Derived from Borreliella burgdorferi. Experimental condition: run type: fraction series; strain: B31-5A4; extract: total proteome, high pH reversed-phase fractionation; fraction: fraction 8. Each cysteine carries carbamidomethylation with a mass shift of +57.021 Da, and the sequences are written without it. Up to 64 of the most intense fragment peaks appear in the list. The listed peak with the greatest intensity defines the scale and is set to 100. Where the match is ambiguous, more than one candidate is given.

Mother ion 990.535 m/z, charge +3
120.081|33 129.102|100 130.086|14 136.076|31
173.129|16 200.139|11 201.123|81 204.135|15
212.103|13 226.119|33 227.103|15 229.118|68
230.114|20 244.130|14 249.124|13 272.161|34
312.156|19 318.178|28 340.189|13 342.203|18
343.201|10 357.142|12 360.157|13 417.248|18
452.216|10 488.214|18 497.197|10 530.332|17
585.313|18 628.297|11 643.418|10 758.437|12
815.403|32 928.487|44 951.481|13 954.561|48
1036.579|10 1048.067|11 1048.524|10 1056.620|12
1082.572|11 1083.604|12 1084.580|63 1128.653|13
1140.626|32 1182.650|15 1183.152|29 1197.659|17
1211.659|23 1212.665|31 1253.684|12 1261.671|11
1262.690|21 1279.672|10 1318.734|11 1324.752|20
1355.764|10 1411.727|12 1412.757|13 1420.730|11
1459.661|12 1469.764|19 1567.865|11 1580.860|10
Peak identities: no ion series assigned
Putative peptide: not identified